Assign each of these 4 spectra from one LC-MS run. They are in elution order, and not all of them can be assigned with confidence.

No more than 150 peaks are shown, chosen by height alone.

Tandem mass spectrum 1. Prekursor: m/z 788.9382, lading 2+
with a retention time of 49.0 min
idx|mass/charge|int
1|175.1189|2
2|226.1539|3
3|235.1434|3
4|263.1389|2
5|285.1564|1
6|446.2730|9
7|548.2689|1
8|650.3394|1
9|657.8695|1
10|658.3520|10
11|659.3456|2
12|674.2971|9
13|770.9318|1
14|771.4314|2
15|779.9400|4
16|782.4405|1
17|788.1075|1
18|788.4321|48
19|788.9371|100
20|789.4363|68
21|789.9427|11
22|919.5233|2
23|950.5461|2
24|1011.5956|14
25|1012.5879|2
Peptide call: VYTTTPKKPN(deam)SALR
Estimated confidence: very likely
Lower-ranked matches: none close
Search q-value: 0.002
Protein: Small ribosomal subunit protein uS12 (rpsL, Q88QP0)
Measured neutral mass: 1575.862 Da
Peak annotations:
788.9371: precursor²⁺
789.4363: precursor²⁺ iso1
1011.5956: y9
789.9427: precursor²⁺ iso2
658.3520: y6
446.2730: y4
779.9400: precursor-H2O²⁺
235.1434: a2
226.1539: int(PK)
263.1389: b2
919.5233: b8
175.1189: y1
657.8695: y12²⁺
548.2689: b5-H2O

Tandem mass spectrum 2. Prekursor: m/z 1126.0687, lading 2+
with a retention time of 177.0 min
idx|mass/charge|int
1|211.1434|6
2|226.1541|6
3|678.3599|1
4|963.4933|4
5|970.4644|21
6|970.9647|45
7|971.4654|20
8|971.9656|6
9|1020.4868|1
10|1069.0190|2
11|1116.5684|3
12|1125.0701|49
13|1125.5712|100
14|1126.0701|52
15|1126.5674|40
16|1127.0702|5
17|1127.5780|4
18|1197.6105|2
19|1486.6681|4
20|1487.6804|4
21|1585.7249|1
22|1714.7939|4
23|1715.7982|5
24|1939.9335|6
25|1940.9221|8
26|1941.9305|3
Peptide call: LPVPKEVC(cam)EAYGVEGLEFGR with an M+2 precursor
Estimated confidence: very likely
Lower-ranked matches: none close
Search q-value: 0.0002
Protein: NADP-dependent malic enzyme (maeB, Q88CU5)
Measured neutral mass: 2250.123 Da (M+2 peak)
Peak annotations:
1125.5712: precursor²⁺ iso1
1126.0701: precursor²⁺ iso2
1125.0701: precursor²⁺
970.9647: y17²⁺ iso1
1126.5674: precursor²⁺ iso3
970.4644: y17²⁺
971.4654: y17²⁺ iso2
1940.9221: y17 iso1
211.1434: b2
226.1541: int(PK)
971.9656: y17²⁺ iso3
1939.9335: y17
1715.7982: y15 iso1
1487.6804: y13 iso1
1486.6681: y13
963.4933: y9
1714.7939: y15
1941.9305: y17 iso2
1116.5684: precursor-NH3²⁺
1197.6105: y11
678.3599: y6
1585.7249: y14

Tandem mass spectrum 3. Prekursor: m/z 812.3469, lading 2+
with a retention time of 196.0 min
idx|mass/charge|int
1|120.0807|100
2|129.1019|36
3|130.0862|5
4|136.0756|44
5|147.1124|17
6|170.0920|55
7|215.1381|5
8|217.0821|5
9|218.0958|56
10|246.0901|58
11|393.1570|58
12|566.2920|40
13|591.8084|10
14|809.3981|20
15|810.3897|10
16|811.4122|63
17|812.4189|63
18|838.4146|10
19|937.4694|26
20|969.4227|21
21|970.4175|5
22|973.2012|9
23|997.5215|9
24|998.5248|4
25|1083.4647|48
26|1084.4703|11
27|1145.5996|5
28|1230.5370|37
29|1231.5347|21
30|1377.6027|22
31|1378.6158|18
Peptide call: NMFFNC(cam)GWGTGGFK with an M+1 precursor
Estimated confidence: near certain
Lower-ranked matches: none close
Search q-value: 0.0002
Protein: Sarcosine oxidase subunit beta (soxB, Q88R11)
Measured neutral mass: 1622.679 Da (M+1 peak)
Peak annotations:
120.0807: immonium F
393.1570: b3
246.0901: b2
218.0958: a2
1083.4647: y10
566.2920: y6
1230.5370: y11
129.1019: y1-H2O
1377.6027: y12
1231.5347: y11 iso1
969.4227: y9
809.3981: y8
1378.6158: y12 iso1
147.1124: y1
1084.4703: y10 iso1
130.0862: y1-NH3
970.4175: y9 iso1

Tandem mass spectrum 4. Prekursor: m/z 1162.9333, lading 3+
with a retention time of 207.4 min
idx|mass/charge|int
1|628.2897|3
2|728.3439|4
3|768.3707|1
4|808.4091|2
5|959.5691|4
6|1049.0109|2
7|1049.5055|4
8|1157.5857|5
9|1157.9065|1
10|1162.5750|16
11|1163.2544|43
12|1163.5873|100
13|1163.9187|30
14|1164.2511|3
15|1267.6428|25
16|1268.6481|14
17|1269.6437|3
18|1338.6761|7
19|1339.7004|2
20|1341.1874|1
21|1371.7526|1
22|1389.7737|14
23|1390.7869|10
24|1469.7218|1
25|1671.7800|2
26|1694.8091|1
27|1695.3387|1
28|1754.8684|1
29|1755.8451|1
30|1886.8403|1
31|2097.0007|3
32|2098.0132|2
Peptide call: APVYPLKGYSLTVPITNSDMAPTSTILDETYK with an M+1 precursor
Estimated confidence: toss-up
Lower-ranked matches: none close
Measured neutral mass: 3485.778 Da (M+1 peak)
Peak annotations:
1267.6428: y11
1389.7737: b13
1268.6481: y11 iso1
1390.7869: b13 iso1
1338.6761: y12
1049.5055: y19²⁺ iso1
628.2897: int(PITNSD)
2097.0007: y19
1269.6437: y11 iso2
2098.0132: y19 iso1
1671.7800: y15
1049.0109: y19²⁺
1371.7526: b13-H2O
1469.7218: y13
768.3707: y6
1886.8403: y17

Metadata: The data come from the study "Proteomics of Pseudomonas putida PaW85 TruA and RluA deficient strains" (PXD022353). This one is from Pseudomonas putida KT2440. The sample: strain: PaW85 (KT2440 isogenic); material: whole cells; genotype: truA deletion; medium: M9 glucose + casamino acids; time: mid-log phase. Proteins were cut into peptides with trypsin. Source instrument: LTQ Orbitrap XL.